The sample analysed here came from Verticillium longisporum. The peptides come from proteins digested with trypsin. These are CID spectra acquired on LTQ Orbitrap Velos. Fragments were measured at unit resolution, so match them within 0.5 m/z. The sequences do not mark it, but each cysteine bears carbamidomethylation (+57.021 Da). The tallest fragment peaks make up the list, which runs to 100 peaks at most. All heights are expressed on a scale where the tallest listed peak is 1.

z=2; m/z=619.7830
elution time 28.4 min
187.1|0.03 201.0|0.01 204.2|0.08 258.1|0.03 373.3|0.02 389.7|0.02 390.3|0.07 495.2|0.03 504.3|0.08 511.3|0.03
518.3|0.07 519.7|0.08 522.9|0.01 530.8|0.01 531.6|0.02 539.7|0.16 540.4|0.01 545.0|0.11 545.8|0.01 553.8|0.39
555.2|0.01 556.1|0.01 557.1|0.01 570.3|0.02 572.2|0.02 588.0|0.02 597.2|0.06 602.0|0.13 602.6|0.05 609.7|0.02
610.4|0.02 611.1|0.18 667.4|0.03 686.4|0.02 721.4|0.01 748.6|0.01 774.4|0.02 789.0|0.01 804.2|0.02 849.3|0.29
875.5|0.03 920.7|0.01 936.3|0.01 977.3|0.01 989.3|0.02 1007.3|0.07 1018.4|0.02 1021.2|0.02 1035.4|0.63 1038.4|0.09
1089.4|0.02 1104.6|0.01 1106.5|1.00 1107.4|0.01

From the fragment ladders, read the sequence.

The precursor appears at m/z 619.7830 with charge 2+; its neutral mass is 1237.551 Da.

y ions read from the C-terminal end; the starting point is water plus a proton (19.018):
y2 204.2: +185.2 = a gap that may be A + N, or G + K/Q (this step gives no order)
y3 390.3: +186.1 = W
y5 667.4: +277.1 = a gap that may be N + Y (this step gives no order)
y6 804.2: +136.8 = H
y7 875.5: +71.3 = A
y8 1038.4: +162.9 = Y
From the final y ion to the whole peptide (MH+): 200.2 = a gap that may be A + E, or L/I + S, or T + V (this step gives no order)

From a start of one proton (1.007), the b ions read from the N-terminal end:
b(n) 572.2: +571.2 = a gap that this step does not resolve
b(n) 849.3: +277.1 = a gap that may be N + Y (this step gives no order)
b(n) 1035.4: +186.1 = W
b(n) 1106.5: +71.1 = A
MH+ - H2O - last b ion: 114.0 = N

So far the sequence reads (200.2 Da)YAH(277.1 Da)WAN, with masses in place of the unread parts.

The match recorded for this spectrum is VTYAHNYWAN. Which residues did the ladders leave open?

VT accounts for the 200.2 gap (calc. 200.116).
NY accounts for the 277.1 gap (calc. 277.106).
Its calculated mass is 1237.552 Da, and the precursor gives 1237.551.

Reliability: 99%
Annotated peaks: y2-NH3 (187.1), y2 (204.2), y3 (390.3), b8(2+) (518.3), y8(2+) (519.7), b9-H2O(2+) (545.0), b9(2+) (553.8), y9(2+) (570.3), b5 (572.2), parent-H2O(2+) (611.1), y5 (667.4), y6 (804.2), b7 (849.3), y7 (875.5), b8-NH3 (1018.4), b8 (1035.4), y8 (1038.4), b9 (1106.5), b9+i (1107.4)